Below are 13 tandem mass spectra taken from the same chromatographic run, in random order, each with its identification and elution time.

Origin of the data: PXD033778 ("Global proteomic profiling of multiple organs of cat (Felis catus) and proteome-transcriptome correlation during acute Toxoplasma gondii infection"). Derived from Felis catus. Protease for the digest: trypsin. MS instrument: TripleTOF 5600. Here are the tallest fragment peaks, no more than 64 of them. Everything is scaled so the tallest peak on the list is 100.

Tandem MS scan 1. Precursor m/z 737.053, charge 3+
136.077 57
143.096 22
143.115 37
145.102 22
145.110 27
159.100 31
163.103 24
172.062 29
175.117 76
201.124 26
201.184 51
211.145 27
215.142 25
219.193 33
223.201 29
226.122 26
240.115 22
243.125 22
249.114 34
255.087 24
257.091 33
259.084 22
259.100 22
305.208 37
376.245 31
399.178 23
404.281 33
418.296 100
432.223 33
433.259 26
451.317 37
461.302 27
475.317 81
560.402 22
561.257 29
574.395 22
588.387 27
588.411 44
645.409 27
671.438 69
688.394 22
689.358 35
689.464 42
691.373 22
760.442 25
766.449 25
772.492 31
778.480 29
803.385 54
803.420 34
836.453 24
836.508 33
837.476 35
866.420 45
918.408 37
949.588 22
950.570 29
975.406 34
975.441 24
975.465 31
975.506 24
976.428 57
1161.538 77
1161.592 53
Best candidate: (itraq8)-IGITM(ox)LVSVGDLEEAGER
ID confidence: confident, 99%
Close rivals: none
Assigned peaks: 175.117 = y1 | 418.296 = b1 | 432.223 = y4 | 475.317 = b2 | 560.402 = a3 | 561.257 = y5 | 588.411 = b3 | 671.438 = b4-H2O | 689.464 = b4 | 803.385 = y7 | 918.408 = y8 | 949.588 = b6 | 975.441 = y9 | 1161.538 = y11
Eluted at 45.0 min

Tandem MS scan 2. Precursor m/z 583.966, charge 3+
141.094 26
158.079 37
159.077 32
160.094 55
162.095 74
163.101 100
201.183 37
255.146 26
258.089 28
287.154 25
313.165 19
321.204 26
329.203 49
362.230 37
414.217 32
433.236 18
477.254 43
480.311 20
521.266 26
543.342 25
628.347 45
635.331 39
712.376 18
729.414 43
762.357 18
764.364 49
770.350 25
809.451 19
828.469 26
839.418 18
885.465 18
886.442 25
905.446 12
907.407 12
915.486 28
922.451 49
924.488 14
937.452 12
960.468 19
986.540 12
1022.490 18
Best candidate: (itraq8)-GDTGETGVTGIEGPR
ID confidence: confident, 99%
Close rivals: none
Assigned peaks: 255.146 = y2-NH3 | 362.230 = b1 | 477.254 = b2 | 628.347 = y6 | 635.331 = b4 | 712.376 = y7-NH3 | 764.364 = b5 | 828.469 = y8 | 885.465 = y9 | 922.451 = b7 | 986.540 = y10
Eluted at 21.6 min

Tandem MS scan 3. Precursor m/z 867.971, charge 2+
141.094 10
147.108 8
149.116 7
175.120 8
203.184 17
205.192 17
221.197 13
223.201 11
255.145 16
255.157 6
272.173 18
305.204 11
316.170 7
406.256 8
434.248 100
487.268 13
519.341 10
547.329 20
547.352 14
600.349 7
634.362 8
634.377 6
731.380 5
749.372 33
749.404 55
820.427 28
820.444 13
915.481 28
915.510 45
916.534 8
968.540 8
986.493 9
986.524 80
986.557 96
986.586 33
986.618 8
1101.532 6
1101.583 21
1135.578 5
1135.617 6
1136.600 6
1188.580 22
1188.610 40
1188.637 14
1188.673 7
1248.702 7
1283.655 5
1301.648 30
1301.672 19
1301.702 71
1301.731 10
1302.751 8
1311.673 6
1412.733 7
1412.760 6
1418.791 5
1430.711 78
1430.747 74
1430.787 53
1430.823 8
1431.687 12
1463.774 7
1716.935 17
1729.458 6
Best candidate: (itraq8)-ELSDAPAFISQPR
ID confidence: confident, 99%
Close rivals: none
Assigned peaks: 175.120 = y1 | 255.145 = y2-NH3 | 272.173 = y2 | 316.170 = PAF internal | 406.256 = a1 | 434.248 = b1 | 487.268 = y4 | 519.341 = a2 | 547.352 = b2 | 600.349 = y5 | 634.377 = b3 | 731.380 = b4-H2O | 749.404 = b4 | 820.444 = b5 | 915.510 = y8 | 968.540 = y9-H2O | 986.557 = y9 | 1101.583 = y10 | 1135.578 = b8 | 1188.610 = y11 | 1248.702 = b9 | 1283.655 = y12-H2O | 1301.672 = y12 | 1463.774 = b11
Eluted at 33.7 min

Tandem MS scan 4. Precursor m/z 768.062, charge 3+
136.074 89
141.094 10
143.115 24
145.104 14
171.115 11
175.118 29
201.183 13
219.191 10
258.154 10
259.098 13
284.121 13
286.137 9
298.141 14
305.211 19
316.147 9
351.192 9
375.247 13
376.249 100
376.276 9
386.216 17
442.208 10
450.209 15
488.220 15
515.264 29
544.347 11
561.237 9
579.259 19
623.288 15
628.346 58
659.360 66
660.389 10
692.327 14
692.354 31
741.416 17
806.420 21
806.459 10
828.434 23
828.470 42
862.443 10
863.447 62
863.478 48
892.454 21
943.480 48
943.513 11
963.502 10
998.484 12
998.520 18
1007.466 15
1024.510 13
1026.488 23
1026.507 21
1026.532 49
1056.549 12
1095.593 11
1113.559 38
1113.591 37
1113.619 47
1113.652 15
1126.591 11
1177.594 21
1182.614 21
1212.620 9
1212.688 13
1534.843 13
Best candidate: (itraq8)-APADFGYVGIDSILEQM(ox)R
ID confidence: confident, 99%
Close rivals: none
Assigned peaks: 136.074 = immonium Y | 175.118 = y1 | 258.154 = y2-CH4SO | 284.121 = PAD internal | 286.137 = GID internal | 298.141 = IDS-H2O internal | 305.211 = intact tag | 316.147 = IDS internal | 376.249 = b1 | 386.216 = y3-CH4SO | 450.209 = y3 | 544.347 = b3 | 561.237 = y4-H2O | 579.259 = y4 | 659.360 = b4 | 692.327 = y5 | 806.420 = b5 | 863.447 = b6 | 892.454 = y7 | 943.480 = y8-CH4SO | 998.520 = a7 | 1007.466 = y8 | 1026.532 = b7 | 1113.591 = y10-CH4SO | 1177.594 = y10 | 1182.614 = b9
Eluted at 46.3 min

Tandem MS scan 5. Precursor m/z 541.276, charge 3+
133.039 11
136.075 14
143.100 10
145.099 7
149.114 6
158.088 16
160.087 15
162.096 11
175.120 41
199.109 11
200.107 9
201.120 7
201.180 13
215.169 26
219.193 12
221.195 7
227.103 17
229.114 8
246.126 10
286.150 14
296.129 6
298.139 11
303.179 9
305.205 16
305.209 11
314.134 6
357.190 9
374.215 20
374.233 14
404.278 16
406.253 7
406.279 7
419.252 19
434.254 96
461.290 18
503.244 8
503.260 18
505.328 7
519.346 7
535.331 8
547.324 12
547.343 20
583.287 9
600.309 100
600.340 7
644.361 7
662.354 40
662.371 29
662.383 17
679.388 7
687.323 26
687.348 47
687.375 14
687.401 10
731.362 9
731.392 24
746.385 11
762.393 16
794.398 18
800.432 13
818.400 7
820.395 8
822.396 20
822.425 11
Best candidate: (itraq8)-EIDC(cam)LSPEAQR
ID confidence: confident, 99%
Close rivals: none
Assigned peaks: 175.120 = y1 | 199.109 = PE-CO internal | 227.103 = PE internal | 286.150 = y2-NH3 | 298.139 = PEA internal | 303.179 = y2 | 314.134 = SPE internal | 357.190 = y3-NH3 | 374.215 = y3 | 406.253 = a1 | 434.254 = b1 | 503.260 = y4 | 519.346 = a2 | 547.343 = b2 | 583.287 = y5-NH3 | 600.309 = y5 | 644.361 = b3-H2O | 662.371 = b3 | 687.348 = y6 | 800.432 = y7 | 822.396 = b4
Eluted at 26.3 min

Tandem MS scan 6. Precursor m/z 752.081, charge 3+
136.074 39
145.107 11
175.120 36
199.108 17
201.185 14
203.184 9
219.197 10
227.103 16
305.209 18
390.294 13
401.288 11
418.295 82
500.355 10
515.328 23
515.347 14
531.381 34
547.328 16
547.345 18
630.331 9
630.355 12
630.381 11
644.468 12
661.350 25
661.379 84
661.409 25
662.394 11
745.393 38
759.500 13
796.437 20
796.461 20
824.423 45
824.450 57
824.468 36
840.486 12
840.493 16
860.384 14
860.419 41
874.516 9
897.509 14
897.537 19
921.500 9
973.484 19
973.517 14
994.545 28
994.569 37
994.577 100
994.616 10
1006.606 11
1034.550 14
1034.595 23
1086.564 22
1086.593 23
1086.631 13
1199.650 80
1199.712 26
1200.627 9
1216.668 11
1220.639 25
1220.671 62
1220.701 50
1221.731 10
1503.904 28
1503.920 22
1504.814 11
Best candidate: (itraq8)-LENYPIPEPGPNEVLLR
ID confidence: confident, 99%
Close rivals: none
Assigned peaks: 136.074 = immonium Y | 175.120 = y1 | 390.294 = a1 | 401.288 = y3 | 418.295 = b1 | 500.355 = y4 | 547.345 = b2 | 661.379 = b3 | 824.450 = b4 | 840.493 = y7 | 897.509 = y8 | 921.500 = b5 | 994.569 = y9 | 1034.595 = b6 | 1220.671 = y11
Eluted at 41.5 min

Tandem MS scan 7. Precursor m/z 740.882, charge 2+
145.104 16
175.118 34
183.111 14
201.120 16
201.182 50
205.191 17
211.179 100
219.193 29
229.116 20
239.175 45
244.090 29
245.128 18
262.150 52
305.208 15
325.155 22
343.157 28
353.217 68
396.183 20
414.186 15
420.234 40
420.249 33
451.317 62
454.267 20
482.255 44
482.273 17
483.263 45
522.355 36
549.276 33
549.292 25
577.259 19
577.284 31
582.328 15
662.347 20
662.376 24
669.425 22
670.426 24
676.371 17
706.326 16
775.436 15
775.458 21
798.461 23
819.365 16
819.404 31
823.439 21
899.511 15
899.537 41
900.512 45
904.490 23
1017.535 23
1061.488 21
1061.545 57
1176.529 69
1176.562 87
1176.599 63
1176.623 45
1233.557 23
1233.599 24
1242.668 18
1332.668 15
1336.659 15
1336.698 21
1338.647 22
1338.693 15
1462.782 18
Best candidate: (itraq8)-DEILEWESR
ID confidence: confident, 99%
Close rivals: none
Assigned peaks: 175.118 = y1 | 245.128 = y2-NH3 | 262.150 = y2 | 420.234 = b1 | 549.276 = b2 | 577.284 = y4 | 662.376 = b3 | 706.326 = y5 | 775.458 = b4 | 819.404 = y6 | 904.490 = b5 | 1061.545 = y8
Eluted at 35.9 min

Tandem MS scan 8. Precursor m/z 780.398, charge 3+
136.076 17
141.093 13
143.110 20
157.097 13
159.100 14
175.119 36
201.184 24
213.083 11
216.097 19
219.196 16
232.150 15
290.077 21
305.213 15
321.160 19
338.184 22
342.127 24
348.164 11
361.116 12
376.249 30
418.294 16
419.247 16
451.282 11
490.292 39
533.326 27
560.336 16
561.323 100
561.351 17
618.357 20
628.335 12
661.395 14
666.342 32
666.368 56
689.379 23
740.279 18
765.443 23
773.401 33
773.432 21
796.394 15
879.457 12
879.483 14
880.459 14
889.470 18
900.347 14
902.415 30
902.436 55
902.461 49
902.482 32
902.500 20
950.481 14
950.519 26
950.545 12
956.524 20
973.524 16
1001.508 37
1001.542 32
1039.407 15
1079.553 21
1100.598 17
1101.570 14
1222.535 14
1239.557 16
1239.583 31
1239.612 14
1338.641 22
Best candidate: (itraq8)-AGGAPDEVVC(cam)EANVSQIYR
ID confidence: confident, 99%
Close rivals: none
Assigned peaks: 136.076 = immonium Y | 175.119 = y1 | 216.097 = SQ internal | 305.213 = intact tag | 321.160 = y2-NH3 | 338.184 = y2 | 342.127 = PDE internal | 361.116 = C(cam)EA internal | 376.249 = b1 | 490.292 = b3 | 561.323 = b4 | 666.368 = y5 | 773.401 = b6 | 879.457 = y7 | 880.459 = y7 isotope | 902.461 = b7 | 950.519 = y8 | 973.524 = a8 | 1001.508 = b8 | 1079.553 = y9 | 1100.598 = b9 | 1222.535 = y10-NH3 | 1239.583 = y10 | 1338.641 = y11
Eluted at 33.3 min

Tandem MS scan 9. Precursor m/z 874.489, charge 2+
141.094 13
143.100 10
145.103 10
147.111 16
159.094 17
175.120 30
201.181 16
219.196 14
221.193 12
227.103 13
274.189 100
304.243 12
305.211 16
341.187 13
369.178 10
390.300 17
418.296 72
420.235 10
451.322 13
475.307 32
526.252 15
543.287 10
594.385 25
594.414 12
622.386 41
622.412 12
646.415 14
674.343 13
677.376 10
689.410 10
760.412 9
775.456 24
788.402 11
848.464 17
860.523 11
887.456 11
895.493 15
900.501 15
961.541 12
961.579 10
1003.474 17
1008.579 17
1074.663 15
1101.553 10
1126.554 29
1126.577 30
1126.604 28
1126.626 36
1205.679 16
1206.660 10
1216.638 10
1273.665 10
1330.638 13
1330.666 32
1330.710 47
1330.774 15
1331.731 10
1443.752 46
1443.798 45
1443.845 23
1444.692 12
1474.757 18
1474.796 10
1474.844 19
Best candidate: (itraq8)-LGFPEIIMPGDVR
ID confidence: confident, 99%
Close rivals: none
Assigned peaks: 175.120 = y1 | 274.189 = y2 | 369.178 = PGDV internal | 390.300 = a1 | 418.296 = b1 | 526.252 = y5-NH3 | 543.287 = y5 | 594.385 = a3 | 622.386 = b3 | 900.501 = y8 | 961.579 = b6 | 1074.663 = b7 | 1126.604 = y10 | 1205.679 = b8 | 1273.665 = y11 | 1330.666 = y12 | 1474.796 = b11
Eluted at 46.6 min

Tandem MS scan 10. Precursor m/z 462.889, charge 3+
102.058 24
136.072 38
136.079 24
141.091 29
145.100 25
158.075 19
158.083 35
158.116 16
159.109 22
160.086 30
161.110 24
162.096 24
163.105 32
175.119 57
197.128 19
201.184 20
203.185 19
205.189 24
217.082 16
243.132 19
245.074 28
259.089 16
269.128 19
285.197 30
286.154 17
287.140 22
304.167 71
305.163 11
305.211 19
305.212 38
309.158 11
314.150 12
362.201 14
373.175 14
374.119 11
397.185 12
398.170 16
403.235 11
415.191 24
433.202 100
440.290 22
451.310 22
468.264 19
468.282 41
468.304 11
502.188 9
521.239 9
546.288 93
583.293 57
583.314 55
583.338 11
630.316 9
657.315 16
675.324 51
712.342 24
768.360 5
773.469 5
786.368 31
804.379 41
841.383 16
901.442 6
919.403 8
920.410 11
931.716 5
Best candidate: (itraq8)-YDEELEER
ID confidence: confident, 99%
Close rivals: none
Assigned peaks: 175.119 = y1 | 243.132 = EL internal | 286.154 = y2-H2O | 287.140 = y2-NH3 | 304.167 = y2 | 305.212 = intact tag | 374.119 = DEE internal | 415.191 = y3-H2O | 433.202 = y3 | 468.282 = b1 | 546.288 = y4 | 583.293 = b2 | 657.315 = y5-H2O | 675.324 = y5 | 712.342 = b3 | 786.368 = y6-H2O | 804.379 = y6 | 841.383 = b4 | 919.403 = y7
Eluted at 23.4 min

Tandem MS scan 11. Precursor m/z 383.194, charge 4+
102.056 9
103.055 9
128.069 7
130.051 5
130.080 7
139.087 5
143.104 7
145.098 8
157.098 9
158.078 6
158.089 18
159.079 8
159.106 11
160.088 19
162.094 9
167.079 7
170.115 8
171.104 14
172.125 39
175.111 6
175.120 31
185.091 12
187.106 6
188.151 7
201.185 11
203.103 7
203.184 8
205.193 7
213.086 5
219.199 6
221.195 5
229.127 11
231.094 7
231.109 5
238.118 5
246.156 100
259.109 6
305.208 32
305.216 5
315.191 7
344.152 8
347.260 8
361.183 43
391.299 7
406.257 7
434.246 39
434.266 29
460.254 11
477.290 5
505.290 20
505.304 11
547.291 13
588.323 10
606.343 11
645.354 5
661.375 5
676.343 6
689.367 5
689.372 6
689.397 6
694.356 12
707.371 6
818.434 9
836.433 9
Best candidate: (itraq8)-EATTEFSVDAR
ID confidence: confident, 99%
Close rivals: none
Assigned peaks: 102.056 = immonium E | 158.089 = y1-NH3 | 175.120 = y1 | 203.103 = TT internal | 229.127 = y2-NH3 | 246.156 = y2 | 305.216 = intact tag | 344.152 = y3-NH3 | 361.183 = y3 | 406.257 = a1 | 460.254 = y4 | 505.290 = b2 | 547.291 = y5 | 588.323 = b3-H2O | 606.343 = b3 | 676.343 = y6-H2O | 689.372 = b4-H2O | 694.356 = y6 | 818.434 = b5-H2O | 836.433 = b5
Eluted at 25.5 min

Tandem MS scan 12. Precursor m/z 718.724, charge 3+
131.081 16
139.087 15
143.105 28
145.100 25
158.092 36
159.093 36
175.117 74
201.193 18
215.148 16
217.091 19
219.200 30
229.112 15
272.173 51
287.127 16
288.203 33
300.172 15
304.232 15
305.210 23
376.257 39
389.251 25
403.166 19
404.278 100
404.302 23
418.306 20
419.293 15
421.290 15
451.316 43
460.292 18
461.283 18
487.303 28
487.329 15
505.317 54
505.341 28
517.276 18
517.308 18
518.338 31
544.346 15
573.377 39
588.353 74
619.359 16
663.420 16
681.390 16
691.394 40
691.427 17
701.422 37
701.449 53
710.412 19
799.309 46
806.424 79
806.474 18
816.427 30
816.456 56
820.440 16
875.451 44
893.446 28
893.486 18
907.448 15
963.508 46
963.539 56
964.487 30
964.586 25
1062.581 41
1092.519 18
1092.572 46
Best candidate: (itraq8)-VTWDSAQVFDLAQTLR
ID confidence: confident, 99%
Close rivals: none
Assigned peaks: 158.092 = y1-NH3 | 159.093 = immonium W | 175.117 = y1 | 288.203 = y2 | 305.210 = intact tag | 389.251 = y3 | 404.278 = b1 | 517.308 = y4 | 588.353 = y5 | 663.420 = a3 | 701.422 = y6 | 806.424 = b4 | 816.427 = y14-H2O++ | 816.456 = y7 | 875.451 = b5-H2O | 963.539 = y8 | 964.487 = b6 | 1062.581 = y9 | 1092.572 = b7
Eluted at 50.2 min

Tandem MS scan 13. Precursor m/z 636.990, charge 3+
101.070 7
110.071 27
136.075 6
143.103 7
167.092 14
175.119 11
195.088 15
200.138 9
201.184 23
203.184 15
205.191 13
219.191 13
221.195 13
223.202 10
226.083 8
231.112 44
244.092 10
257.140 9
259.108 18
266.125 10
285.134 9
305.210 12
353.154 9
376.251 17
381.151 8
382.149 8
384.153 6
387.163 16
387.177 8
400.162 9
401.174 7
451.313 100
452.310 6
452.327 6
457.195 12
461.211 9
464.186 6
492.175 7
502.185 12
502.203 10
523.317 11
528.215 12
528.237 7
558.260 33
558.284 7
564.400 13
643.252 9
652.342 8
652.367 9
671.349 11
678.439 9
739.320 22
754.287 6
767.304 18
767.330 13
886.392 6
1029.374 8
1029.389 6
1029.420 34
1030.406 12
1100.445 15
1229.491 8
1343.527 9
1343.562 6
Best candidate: (itraq8)-AFEETQIDIPGGGDR
ID confidence: confident, 99%
Close rivals: none
Assigned peaks: 101.070 = immonium Q | 175.119 = y1 | 231.112 = y5++ | 376.251 = b1 | 387.163 = y4-NH3 | 461.211 = y5 | 523.317 = b2 | 558.260 = y6 | 652.367 = b3 | 671.349 = y7
Eluted at 33.2 min